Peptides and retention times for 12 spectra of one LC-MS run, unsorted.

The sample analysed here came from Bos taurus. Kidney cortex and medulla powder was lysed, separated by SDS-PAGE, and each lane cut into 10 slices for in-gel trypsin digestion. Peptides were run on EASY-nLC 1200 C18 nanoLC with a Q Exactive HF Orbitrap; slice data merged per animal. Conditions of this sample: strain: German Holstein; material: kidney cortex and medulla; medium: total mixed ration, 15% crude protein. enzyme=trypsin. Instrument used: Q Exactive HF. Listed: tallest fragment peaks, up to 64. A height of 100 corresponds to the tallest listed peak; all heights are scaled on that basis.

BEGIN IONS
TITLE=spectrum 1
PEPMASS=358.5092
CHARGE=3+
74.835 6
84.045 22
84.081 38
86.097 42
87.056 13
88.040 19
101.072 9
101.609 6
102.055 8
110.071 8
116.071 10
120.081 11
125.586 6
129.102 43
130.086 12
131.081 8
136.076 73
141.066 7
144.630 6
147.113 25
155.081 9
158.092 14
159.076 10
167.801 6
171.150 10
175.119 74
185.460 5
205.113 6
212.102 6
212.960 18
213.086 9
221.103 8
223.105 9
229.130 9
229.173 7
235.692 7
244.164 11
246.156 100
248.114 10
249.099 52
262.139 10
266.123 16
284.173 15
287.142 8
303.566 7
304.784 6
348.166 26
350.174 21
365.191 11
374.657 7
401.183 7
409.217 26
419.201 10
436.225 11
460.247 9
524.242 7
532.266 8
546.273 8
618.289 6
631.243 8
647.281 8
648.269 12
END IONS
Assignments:
m/z 175.119: y1
m/z 246.156: y2
m/z 409.217: y3
m/z 205.113: y3++
m/z 524.242: y4
m/z 266.123: b2
m/z 365.191: b3
m/z 436.225: b4
m/z 158.092: y1-NH3
m/z 229.130: y2-NH3
m/z 248.114: b2-H2O
m/z 249.099: b2-NH3
m/z 348.166: b3-NH3
m/z 419.201: b4-NH3
m/z 532.266: b5-H2O
m/z 647.281: b6-H2O
m/z 648.269: b6-NH3
m/z 101.072: a1
m/z 84.045: imm Q-NH3
m/z 87.056: imm N
m/z 88.040: imm D
m/z 110.071: imm H
m/z 136.076: imm Y
ID: QHVANDYAR
Probability: 99%
Also possible: none close
Elution time: 10.1 minutes

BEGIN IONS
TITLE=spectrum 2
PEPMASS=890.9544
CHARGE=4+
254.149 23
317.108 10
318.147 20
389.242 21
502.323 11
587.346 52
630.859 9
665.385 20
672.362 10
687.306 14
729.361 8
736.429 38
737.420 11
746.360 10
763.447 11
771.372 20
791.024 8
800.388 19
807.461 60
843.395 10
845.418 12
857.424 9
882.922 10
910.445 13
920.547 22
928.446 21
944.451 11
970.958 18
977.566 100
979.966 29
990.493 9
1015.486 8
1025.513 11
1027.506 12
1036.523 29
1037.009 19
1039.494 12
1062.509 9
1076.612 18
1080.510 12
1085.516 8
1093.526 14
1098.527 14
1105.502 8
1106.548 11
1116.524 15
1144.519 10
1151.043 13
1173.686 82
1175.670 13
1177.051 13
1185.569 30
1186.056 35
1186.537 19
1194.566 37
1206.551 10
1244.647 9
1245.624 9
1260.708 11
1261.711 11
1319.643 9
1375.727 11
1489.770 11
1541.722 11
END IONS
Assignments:
m/z 389.242: y3
m/z 502.323: y4
m/z 665.385: y5
m/z 736.429: y6
m/z 807.461: y7
m/z 920.547: y8
m/z 977.566: y9
m/z 1173.686: y11
m/z 587.346: y11++
m/z 1260.708: y12
m/z 630.859: y12++
m/z 1375.727: y13
m/z 1489.770: y14
m/z 687.306: b6
m/z 800.388: b7
m/z 928.446: b8
m/z 1015.486: b9
m/z 1116.524: b10
m/z 1244.647: b11
m/z 857.424: b16++
m/z 944.451: b17++
m/z 979.966: b18++
m/z 1036.523: b19++
m/z 1093.526: b20++
m/z 729.361: b20+++
m/z 1151.043: b21++
m/z 1194.566: b22++
m/z 910.445: b8-H2O
m/z 1098.527: b10-H2O
m/z 970.958: b18-H2O++
m/z 1027.506: b19-H2O++
m/z 1185.569: b22-H2O++
m/z 1186.056: b22-NH3++
m/z 254.149: int. PVG
m/z 317.108: int. NDS
m/z 1261.711: y12 isotope
ID: ESGYLHIQSTKPDTVGC(+71.04)ALNDSPVGLAAYILEK
Probability: 99%
Also possible: none close
Elution time: 82.9 minutes

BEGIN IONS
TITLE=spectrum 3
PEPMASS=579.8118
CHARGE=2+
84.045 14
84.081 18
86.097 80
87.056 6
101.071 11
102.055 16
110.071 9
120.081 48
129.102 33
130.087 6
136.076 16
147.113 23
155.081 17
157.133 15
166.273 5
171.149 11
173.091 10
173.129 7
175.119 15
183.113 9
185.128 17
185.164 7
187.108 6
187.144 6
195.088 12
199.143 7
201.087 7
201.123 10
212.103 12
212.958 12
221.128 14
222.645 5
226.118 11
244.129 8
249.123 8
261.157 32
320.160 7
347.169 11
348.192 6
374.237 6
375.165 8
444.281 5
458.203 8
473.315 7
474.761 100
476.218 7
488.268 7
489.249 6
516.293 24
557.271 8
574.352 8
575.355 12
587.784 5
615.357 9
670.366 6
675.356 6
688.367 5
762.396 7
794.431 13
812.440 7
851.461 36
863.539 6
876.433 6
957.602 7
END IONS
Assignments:
m/z 147.113: y1
m/z 261.157: y2
m/z 374.237: y3
m/z 473.315: y4
m/z 574.352: y5
m/z 794.431: y7
m/z 851.461: y8
m/z 474.761: y9++
m/z 129.102: y1-H2O
m/z 130.087: y1-NH3
m/z 244.129: y2-NH3
m/z 347.169: b4-H2O
m/z 84.045: a1
m/z 183.113: a2
m/z 155.081: int. PG
m/z 173.129: int. TV-CO
m/z 201.123: int. TV
m/z 212.103: int. PGG
m/z 375.165: int. PGGY
m/z 84.081: imm K-NH3
m/z 86.097: imm L/I
m/z 87.056: imm N
m/z 101.071: imm Q
m/z 136.076: imm Y
ID: (-17.03)-QVPGGYTVINK
Probability: 99%
Also possible: none close
Elution time: 52.5 minutes

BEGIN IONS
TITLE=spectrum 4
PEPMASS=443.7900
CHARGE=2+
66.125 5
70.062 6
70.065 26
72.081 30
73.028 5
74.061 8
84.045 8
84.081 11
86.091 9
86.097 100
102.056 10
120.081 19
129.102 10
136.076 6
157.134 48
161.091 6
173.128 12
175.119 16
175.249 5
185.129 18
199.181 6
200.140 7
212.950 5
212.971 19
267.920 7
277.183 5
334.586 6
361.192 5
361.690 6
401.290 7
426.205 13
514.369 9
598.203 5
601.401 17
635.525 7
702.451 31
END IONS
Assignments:
m/z 175.119: y1
m/z 401.290: y3
m/z 514.369: y4
m/z 601.401: y5
m/z 702.451: y6
m/z 185.129: b2
m/z 157.134: a2
m/z 74.061: imm T
m/z 86.097: imm L/I
ID: ALTSLLLR
Probability: 99%
Also possible: none close
Elution time: 57.8 minutes

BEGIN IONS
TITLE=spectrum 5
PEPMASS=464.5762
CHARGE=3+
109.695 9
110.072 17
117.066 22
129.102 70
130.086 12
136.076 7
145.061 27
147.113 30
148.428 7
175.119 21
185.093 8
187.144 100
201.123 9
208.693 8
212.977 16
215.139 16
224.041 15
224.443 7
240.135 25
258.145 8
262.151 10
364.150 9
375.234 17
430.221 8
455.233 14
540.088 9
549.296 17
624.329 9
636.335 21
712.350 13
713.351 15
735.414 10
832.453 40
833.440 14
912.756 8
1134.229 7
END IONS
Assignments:
m/z 175.119: y1
m/z 262.151: y2
m/z 375.234: y3
m/z 549.296: y5
m/z 636.335: y6
m/z 735.414: y7
m/z 832.453: y8
m/z 624.329: y12++
m/z 145.061: b2
m/z 117.066: a2
ID: SGSAEKPVSSSLSR
Probability: 99%
Also possible: none close
Elution time: 15.7 minutes

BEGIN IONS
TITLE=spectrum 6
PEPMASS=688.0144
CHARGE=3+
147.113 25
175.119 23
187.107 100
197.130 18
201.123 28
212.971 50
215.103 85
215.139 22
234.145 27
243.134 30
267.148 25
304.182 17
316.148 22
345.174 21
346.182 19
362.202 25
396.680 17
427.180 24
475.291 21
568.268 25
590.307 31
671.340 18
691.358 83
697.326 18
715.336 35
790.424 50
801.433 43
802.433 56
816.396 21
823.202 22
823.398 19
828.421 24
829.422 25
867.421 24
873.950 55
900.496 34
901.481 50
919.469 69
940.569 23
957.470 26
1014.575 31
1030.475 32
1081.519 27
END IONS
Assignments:
m/z 147.113: y1
m/z 234.145: y2
m/z 362.202: y3
m/z 475.291: y4
m/z 590.307: y5
m/z 691.358: y6
m/z 346.182: y6++
m/z 790.424: y7
m/z 919.469: y8
m/z 873.950: y16++
m/z 215.103: b2
m/z 316.148: b3
m/z 867.421: b9
m/z 1030.475: b10
m/z 345.174: y3-NH3
m/z 187.107: a2
m/z 201.123: int. VT
m/z 215.139: int. IE-CO
m/z 243.134: int. IE
ID: DVTPPQTAGYIEVTDLQSK
Probability: 99%
Also possible: none close
Elution time: 63.1 minutes

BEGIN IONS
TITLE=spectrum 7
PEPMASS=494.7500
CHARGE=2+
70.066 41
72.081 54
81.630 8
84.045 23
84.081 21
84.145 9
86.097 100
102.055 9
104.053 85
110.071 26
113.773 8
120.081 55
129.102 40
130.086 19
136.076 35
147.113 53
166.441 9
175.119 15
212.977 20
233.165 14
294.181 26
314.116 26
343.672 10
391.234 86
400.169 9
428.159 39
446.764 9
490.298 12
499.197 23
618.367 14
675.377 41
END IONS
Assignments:
m/z 147.113: y1
m/z 294.181: y2
m/z 391.234: y3
m/z 490.298: y4
m/z 675.377: y7
m/z 314.116: b3
m/z 428.159: b5
m/z 499.197: b6
m/z 129.102: y1-H2O
m/z 130.086: y1-NH3
m/z 84.045: a1
m/z 70.066: imm P
m/z 72.081: imm V
m/z 84.081: imm K-NH3
m/z 104.053: imm M
m/z 120.081: imm F
ID: (-17.03)-QAMGGAVPFK
Probability: 99%
Also possible: none close
Elution time: 53.6 minutes

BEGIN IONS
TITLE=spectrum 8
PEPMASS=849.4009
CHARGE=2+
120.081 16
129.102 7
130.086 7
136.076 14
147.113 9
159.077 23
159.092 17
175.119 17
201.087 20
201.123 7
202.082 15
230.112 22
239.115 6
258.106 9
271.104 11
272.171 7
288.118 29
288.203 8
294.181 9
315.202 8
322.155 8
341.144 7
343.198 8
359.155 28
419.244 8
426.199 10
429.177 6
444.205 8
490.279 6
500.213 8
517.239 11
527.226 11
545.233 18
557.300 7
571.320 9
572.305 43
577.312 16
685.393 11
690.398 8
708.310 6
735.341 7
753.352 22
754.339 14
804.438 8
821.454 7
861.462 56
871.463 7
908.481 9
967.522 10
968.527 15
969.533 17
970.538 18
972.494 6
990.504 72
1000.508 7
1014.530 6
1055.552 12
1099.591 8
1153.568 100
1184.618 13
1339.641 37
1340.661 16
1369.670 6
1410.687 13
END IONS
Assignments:
m/z 175.119: y1
m/z 288.203: y2
m/z 419.244: y3
m/z 490.279: y4
m/z 577.312: y5
m/z 690.398: y6
m/z 804.438: y7
m/z 861.462: y8
m/z 990.504: y9
m/z 1153.568: y10
m/z 1339.641: y11
m/z 1410.687: y12
m/z 159.077: b2
m/z 288.118: b3
m/z 359.155: b4
m/z 545.233: b5
m/z 972.494: y9-H2O
m/z 341.144: b4-H2O
m/z 527.226: b5-H2O
m/z 517.239: a5
m/z 201.087: int. EA
m/z 201.123: int. LS
m/z 136.076: imm Y
m/z 159.092: imm W
ID: TGEAWYEGNLSAMLR
Probability: 99%
Also possible: none close
Looks chimeric with: THTQDAVPLTLGQEFSGYVQQVK (3+, m/z 849.43): y1 147.113, b2 239.115, b7 753.352, y7 821.454, y8 908.481, y9 1055.552, y12 1369.670
Elution time: 72.5 minutes

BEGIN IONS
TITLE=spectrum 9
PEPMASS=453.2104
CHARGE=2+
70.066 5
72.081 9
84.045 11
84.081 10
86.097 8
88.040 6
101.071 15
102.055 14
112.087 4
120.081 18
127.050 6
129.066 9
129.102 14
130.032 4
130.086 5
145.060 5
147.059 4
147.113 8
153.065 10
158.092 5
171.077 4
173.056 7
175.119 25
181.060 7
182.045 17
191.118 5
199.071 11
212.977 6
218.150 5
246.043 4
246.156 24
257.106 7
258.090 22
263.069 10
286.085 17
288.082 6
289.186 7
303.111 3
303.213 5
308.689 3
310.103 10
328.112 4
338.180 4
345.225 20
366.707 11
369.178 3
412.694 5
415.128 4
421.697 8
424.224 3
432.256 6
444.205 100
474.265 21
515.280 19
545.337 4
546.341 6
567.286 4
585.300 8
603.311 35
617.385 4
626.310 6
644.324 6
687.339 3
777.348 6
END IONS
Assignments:
m/z 175.119: y1
m/z 246.156: y2
m/z 345.225: y3
m/z 474.265: y4
m/z 603.311: y5
m/z 777.348: y6
m/z 303.111: b2
m/z 158.092: y1-NH3
m/z 585.300: y5-H2O
m/z 286.085: b2-NH3
m/z 415.128: b3-NH3
m/z 101.071: a1
m/z 444.205: precursor-H2O++
m/z 72.081: imm V
m/z 84.045: imm E-H2O
m/z 102.055: imm E
m/z 112.087: imm R-NH3
ID: QC(+71.04)EEVAR
Probability: 99%
Also possible: none close
Elution time: 10.2 minutes

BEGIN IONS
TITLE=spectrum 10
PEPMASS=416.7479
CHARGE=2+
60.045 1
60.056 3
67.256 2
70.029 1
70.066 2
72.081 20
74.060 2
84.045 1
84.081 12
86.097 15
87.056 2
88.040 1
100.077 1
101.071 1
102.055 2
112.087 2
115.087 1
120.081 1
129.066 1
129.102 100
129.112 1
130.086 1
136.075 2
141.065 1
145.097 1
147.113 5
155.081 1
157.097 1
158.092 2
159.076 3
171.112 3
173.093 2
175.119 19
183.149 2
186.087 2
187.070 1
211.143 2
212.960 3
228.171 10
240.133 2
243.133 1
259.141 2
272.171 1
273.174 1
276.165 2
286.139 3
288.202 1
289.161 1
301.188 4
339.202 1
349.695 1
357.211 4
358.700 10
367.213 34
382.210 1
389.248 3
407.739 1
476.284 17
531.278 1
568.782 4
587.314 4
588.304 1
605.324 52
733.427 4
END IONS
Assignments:
m/z 175.119: y1
m/z 276.165: y2
m/z 389.248: y3
m/z 476.284: y4
m/z 605.324: y5
m/z 733.427: y6
m/z 367.213: y6++
m/z 228.171: b2
m/z 357.211: b3
m/z 158.092: y1-NH3
m/z 259.141: y2-NH3
m/z 587.314: y5-H2O
m/z 588.304: y5-NH3
m/z 358.700: y6-NH3++
m/z 211.143: b2-NH3
m/z 339.202: b3-H2O
m/z 407.739: precursor-H2O++
m/z 60.045: imm S
m/z 72.081: imm V
m/z 74.060: imm T
m/z 84.045: imm E-H2O
m/z 84.081: imm K-NH3
m/z 86.097: imm L/I
m/z 102.055: imm E
m/z 112.087: imm R-NH3
m/z 129.112: imm R
ID: VKESITR
Probability: 99%
Also possible: none close
Elution time: 9.6 minutes

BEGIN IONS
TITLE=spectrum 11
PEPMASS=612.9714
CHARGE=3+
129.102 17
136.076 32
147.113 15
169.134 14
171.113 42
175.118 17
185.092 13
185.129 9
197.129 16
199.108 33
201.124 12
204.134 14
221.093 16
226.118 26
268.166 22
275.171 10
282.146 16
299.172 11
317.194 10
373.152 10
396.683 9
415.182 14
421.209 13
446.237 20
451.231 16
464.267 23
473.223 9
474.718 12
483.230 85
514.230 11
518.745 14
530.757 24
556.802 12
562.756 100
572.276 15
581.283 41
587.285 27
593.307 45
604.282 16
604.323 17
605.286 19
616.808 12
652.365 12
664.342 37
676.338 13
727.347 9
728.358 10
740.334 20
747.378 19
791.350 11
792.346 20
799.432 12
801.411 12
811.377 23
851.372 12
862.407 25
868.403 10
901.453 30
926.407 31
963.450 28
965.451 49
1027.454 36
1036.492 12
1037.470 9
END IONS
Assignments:
m/z 147.113: y1
m/z 204.134: y2
m/z 275.171: y3
m/z 446.237: y5
m/z 593.307: y6
m/z 740.334: y7
m/z 868.403: y8
m/z 965.451: y9
m/z 483.230: y9++
m/z 1036.492: y10
m/z 518.745: y10++
m/z 616.808: y12++
m/z 221.093: b2
m/z 421.209: b4
m/z 605.286: b6
m/z 801.411: b8
m/z 129.102: y1-H2O
m/z 676.338: y7-CH4SO
m/z 851.372: y8-NH3
m/z 901.453: y9-CH4SO
m/z 451.231: y9-CH4SO++
m/z 474.718: y9-NH3++
m/z 587.285: b6-H2O
m/z 268.166: int. PVA
m/z 282.146: int. PSP
m/z 373.152: int. PQM(+15.99)
m/z 136.076: imm Y
ID: YGLSPSPVAPQM(+15.99)FGNAGK
Probability: 99%
Also possible: none close
Elution time: 50.6 minutes

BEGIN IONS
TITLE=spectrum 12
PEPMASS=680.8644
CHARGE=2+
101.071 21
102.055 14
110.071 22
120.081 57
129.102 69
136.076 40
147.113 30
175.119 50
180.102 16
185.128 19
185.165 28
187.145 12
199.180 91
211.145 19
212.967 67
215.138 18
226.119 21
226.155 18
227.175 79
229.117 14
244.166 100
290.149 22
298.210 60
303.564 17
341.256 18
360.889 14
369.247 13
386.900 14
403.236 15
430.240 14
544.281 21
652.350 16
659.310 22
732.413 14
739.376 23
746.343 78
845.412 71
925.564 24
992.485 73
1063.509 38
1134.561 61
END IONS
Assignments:
m/z 175.119: y1
m/z 430.240: y4
m/z 544.281: y5
m/z 659.310: y6
m/z 746.343: y7
m/z 845.412: y8
m/z 992.485: y9
m/z 1063.509: y10
m/z 1134.561: y11
m/z 227.175: b2
m/z 298.210: b3
m/z 369.247: b4
m/z 199.180: a2
m/z 341.256: a4
m/z 185.128: int. LA
m/z 290.149: int. AAF
m/z 403.236: int. LAAF
m/z 120.081: imm F
ID: LLAAFVSDNGPTR
Probability: 99%
Also possible: none close
Elution time: 52.6 minutes